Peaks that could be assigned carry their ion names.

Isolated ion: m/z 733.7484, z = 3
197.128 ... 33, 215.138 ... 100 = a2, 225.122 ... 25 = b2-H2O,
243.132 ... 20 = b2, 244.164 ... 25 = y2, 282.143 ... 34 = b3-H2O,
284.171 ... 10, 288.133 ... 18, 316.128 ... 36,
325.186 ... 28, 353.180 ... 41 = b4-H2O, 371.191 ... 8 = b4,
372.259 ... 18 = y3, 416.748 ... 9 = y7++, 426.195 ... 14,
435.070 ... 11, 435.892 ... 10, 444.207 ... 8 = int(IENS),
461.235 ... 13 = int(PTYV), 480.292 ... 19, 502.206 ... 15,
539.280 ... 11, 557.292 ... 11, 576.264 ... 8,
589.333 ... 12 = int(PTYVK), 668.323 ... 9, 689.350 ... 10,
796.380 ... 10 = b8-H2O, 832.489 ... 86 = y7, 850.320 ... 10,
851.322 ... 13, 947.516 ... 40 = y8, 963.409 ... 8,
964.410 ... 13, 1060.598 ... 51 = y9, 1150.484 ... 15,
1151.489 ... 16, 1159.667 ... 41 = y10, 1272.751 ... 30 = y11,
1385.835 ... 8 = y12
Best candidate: EIGAIENSLLVLDPTYVKPK (firm, 99%)
Modified residues: none
Elemental formula: C101H167N23O31
Calculated mass: 2198.2198 Da
Precursor mass error: +1.6 ppm
Bonds covered: 10 of 19
Specificity: one end was not made by the enzyme
Order not fixed by the main ion series: E1-I2, G3-A4, I5-S8, P14-V17, P19-K20

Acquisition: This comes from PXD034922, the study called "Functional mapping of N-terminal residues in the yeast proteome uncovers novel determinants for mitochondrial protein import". The biological material was derived from Saccharomyces cerevisiae. The sample: strain: BY4741; material: cells; genotype: NAT3-protein A tagged; treatment: bait Nat3p (NatB); extract: IgG affinity purification of translating ribosomes (sel-TRAP). The digestion used trypsin. Mass spectrometer: Q Exactive. Fragmentation method: HCD.